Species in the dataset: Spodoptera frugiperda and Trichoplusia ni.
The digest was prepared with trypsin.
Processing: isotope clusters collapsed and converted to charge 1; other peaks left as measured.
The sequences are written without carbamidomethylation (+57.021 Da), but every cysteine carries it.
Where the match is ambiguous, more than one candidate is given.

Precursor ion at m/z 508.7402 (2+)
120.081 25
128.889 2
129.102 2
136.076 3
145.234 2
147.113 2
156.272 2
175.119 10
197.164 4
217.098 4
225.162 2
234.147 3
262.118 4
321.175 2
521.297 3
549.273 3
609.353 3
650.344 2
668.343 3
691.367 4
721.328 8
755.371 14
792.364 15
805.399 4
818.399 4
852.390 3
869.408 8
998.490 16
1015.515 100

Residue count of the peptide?
Length: 9 residues.

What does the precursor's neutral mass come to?
It comes to 1015.466 Da, via (m/z − 1.00728) × 2.

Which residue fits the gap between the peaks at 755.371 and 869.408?
It works out to 114.037, which fits asparagine (N) (residue mass 114.043).

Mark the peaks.
120.081 -> immonium F | 129.102 -> y1-H2O | 147.113 -> y1 | 234.147 -> y2 | 262.118 -> b2 | 321.175 -> y3 | 521.297 -> y5 | 668.343 -> y6 | 691.367 -> y7-CH4SO | 755.371 -> y7 | 852.390 -> y8-NH3 | 869.408 -> y8

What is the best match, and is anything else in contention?
FNSM(ox)SLSSK 0.99